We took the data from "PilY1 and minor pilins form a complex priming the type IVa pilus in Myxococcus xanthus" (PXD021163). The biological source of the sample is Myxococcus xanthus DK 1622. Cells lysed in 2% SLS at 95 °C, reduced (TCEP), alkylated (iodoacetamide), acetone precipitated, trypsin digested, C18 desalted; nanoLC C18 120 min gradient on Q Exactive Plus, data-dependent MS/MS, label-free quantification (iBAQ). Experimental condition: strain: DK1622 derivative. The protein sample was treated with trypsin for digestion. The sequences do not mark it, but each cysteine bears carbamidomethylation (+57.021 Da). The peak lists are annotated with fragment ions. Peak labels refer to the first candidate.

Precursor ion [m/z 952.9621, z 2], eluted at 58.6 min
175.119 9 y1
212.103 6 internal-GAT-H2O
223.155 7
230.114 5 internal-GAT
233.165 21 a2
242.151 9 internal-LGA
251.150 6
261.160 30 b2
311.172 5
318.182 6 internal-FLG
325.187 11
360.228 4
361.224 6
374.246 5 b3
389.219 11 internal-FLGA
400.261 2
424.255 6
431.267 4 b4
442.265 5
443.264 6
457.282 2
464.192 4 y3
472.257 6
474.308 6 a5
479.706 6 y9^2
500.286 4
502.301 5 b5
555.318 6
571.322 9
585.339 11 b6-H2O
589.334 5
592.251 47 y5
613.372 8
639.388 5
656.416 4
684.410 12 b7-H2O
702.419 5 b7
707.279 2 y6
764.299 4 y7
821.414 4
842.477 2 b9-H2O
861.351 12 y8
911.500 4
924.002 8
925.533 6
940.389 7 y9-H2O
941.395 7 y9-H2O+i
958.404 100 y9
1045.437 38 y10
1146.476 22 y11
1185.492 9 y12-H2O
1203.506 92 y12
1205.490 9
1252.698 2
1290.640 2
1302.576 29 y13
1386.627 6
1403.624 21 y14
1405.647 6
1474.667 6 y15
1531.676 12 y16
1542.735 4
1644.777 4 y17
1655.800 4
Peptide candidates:
1. LFLGATVGTSPPGDGACER (confidence 99%)
Modifications: only the fixed ones; Elemental formula: C81H129N23O28S; Monoisotopic mass: 1903.9098 Da; Precursor error: -0.1 ppm; Backbone bonds with an ion: 15 of 18; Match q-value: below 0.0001; Observed mass: 1903.910 Da; Stretches of unproven order: L1-F2, G15-A16, C17-E18